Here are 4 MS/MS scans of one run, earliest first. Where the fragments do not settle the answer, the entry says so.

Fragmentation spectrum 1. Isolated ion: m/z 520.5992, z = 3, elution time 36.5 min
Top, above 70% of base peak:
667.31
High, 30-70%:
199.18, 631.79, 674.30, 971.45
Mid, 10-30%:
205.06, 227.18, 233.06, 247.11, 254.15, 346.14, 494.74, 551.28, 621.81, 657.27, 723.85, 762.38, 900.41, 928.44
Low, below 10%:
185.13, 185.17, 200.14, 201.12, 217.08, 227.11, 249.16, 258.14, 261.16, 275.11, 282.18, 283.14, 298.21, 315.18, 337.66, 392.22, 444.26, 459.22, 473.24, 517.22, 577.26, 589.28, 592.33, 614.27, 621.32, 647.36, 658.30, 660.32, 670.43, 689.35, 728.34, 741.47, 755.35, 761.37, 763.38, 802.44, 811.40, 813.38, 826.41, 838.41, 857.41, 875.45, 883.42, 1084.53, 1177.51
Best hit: not identified

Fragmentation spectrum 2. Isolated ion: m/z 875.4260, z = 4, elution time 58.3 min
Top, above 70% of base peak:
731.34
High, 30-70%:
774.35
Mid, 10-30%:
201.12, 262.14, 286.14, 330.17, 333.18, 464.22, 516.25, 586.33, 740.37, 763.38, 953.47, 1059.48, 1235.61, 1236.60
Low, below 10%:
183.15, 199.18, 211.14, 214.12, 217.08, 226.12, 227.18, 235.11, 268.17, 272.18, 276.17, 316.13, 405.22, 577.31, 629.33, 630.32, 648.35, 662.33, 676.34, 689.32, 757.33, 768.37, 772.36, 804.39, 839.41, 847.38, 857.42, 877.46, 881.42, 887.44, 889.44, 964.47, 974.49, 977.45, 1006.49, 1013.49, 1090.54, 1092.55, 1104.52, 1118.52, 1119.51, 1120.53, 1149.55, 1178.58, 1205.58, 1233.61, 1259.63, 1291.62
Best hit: GIDFKEDGNILGHKLEYN[+0.9840]YNSHNVYIMADK
Confidence: 0.60
Other candidates: GIDFKEDGNILGHKLEYNYN[+0.9840]SHNVYIMADK - 0.10
Fragment ions (first sequence): {"y2": 262.14, "y3": 333.18, "y4": 464.22, "y5": 577.31, "y6": 740.37, "y8": 953.47, "y9": 1090.54, "y11": 1291.62, "y18^2": 1120.53, "y20^2": 1205.58, "b3": 286.14, "b12": 1259.63, "b12^2": 630.32, "b19^2": 1104.52, "int(FKE)": 405.22}

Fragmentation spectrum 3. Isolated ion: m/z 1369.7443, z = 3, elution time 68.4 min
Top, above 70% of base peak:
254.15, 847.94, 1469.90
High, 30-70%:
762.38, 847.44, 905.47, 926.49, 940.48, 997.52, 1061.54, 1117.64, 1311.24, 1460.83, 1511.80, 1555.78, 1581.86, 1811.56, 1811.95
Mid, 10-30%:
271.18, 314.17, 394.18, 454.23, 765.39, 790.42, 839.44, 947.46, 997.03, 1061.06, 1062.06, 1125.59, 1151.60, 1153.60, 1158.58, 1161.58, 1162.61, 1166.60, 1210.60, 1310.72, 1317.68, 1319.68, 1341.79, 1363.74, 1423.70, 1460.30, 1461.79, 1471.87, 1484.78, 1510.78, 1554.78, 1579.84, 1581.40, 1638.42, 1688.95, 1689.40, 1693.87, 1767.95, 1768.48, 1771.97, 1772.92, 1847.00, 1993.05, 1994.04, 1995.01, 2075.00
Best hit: unknown

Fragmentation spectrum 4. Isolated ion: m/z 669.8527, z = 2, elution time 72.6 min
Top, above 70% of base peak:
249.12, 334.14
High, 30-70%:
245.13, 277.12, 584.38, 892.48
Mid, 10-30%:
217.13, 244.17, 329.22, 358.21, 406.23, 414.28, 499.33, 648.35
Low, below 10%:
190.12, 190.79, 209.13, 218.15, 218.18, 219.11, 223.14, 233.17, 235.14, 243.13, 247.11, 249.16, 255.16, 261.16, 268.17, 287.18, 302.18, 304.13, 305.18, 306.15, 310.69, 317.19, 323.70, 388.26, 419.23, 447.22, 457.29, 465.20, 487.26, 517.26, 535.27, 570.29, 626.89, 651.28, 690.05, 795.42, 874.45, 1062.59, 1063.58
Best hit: [+26.0157]-SYGIPFIETSAK
Confidence: 0.85
Precursor error: +3.1 ppm | Bonds covered: 9 of 11
Fragment ions: {"y2": 218.15, "y3": 305.18, "y4": 406.23, "y5": 535.27, "y6": 648.35, "y7": 795.42, "y8": 892.48, "y10": 1062.59, "b2": 277.12, "b3": 334.14, "b4": 447.22, "y5-H2O": 517.26, "a2": 249.12, "a3": 306.15, "a4": 419.23, "int(PF-CO)": 217.13, "int(FI-CO)": 233.17, "int(IE)": 243.13, "int(PF)": 245.13, "int(FI)": 261.16, "int(GIP)": 268.17, "int(IPF)": 358.21, "int(PFIE)": 487.26}

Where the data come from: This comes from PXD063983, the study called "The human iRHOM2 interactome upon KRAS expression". The sample analysed here came from Homo sapiens. The digestion used trypsin. Acquisition: HCD on Q Exactive.